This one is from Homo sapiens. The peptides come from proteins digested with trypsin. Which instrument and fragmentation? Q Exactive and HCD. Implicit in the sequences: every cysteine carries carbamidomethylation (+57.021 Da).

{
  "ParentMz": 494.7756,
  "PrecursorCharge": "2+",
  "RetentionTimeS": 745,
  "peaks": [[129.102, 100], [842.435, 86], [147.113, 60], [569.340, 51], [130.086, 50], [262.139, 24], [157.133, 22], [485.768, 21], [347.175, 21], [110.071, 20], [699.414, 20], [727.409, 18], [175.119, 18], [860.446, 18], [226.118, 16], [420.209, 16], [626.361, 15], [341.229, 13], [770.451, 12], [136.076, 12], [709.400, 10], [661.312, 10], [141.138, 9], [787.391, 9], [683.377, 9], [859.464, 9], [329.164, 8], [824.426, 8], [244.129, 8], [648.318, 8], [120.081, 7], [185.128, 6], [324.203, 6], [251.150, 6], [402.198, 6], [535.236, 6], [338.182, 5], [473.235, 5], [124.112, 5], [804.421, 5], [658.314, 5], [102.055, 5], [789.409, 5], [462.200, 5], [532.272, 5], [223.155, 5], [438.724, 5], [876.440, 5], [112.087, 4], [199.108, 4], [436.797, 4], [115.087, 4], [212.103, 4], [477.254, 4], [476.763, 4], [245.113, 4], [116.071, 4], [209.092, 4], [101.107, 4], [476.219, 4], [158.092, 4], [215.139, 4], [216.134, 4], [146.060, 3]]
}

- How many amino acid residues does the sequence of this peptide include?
  Length: 9 residues.

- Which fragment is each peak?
  y(1) 147.11
y(2) 262.14
y(4) 420.21
y(5) 535.24
y(6) 648.32
y(7) 804.42
b(2) 185.13
b(3) 341.23
b(5) 569.34
b(6) 626.36
b(7) 727.41
b(8) 842.44
y(1)-H2O 129.10
y(1)-NH3 130.09
y(2)-H2O 244.13
y(2)-NH3 245.11
y(4)-H2O 402.20
y(7)-NH3 787.39
b(3)-NH3 324.20
b(7)-H2O 709.40
b(8)-H2O 824.43
a(2) 157.13
a(7) 699.41
precursor-H2O^2+ 485.77
K immonium 101.11
R-NH3 immonium 112.09

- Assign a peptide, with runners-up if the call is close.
  AIRIDGTDK
Conf.: firm

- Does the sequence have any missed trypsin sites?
  Cleavage was missed after R3, for a total of 1.

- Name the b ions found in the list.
  b2, b3, b5, b6, b7 and b8.

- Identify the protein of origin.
  Torsin-1A-interacting protein 1 (TOR1AIP1, Q5JTV8), residues 441 to 449.

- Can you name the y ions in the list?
  y1, y2, y4, y5, y6 and y7.